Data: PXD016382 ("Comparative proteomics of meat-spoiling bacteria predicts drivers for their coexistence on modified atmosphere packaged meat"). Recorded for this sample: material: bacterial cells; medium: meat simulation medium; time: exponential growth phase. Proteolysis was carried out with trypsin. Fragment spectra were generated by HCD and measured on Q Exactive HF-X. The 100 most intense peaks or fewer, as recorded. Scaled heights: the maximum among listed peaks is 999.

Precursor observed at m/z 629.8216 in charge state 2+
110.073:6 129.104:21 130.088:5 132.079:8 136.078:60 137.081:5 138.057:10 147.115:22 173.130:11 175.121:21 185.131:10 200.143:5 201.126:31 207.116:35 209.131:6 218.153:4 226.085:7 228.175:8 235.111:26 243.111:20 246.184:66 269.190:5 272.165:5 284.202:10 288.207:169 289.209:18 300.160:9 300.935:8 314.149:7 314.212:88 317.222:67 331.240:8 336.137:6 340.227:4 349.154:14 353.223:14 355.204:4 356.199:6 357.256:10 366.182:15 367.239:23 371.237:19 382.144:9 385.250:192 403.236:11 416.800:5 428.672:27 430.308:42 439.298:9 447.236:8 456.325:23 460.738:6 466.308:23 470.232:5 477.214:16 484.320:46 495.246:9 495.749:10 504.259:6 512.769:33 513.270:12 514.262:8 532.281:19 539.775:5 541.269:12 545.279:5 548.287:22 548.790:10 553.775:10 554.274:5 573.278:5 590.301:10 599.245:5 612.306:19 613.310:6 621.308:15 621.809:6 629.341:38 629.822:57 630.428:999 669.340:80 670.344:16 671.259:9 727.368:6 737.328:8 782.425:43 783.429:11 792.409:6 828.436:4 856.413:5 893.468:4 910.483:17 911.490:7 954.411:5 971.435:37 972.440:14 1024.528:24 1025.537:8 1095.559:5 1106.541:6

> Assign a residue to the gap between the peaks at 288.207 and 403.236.
A gap of 115.029 fits aspartate (D), residue mass 115.027.

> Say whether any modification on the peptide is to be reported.
No.

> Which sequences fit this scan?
{"YANQLHEDLR": 0.99}

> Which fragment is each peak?
110.07 (H immonium), 136.08 (Y immonium), 137.08 (Y immonium isotope), 175.12 (y1), 207.12 (a2), 235.11 (b2), 288.21 (y2), 289.21 (y2 isotope), 314.15 (int(ANQ)), 349.15 (b3), 356.20 (int(NQL)), 403.24 (y3), 447.24 (y7-NH3++), 477.21 (b4), 504.26 (y8-NH3++), 512.77 (y8++), 513.27 (y8++ isotope), 532.28 (y4), 539.78 (y9-NH3++), 548.29 (y9++), 548.79 (y9++ isotope), 573.28 (b5-NH3), 590.30 (b5), 621.31 (precursor-NH3++), 621.81 (precursor-NH3++ isotope), 629.82 (precursor++), 669.34 (y5), 670.34 (y5 isotope), 727.37 (b6), 782.43 (y6), 783.43 (y6 isotope), 856.41 (b7), 910.48 (y7), 911.49 (y7 isotope), 954.41 (b8-NH3), 971.44 (b8), 972.44 (b8 isotope), 1024.53 (y8), 1025.54 (y8 isotope), 1095.56 (y9)

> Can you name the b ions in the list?
b2, b3, b4, b5, b6, b7 and b8.

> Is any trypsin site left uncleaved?
None present.

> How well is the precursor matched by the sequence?
Calculation gives m/z 629.8124, hence an error of +14.6 ppm.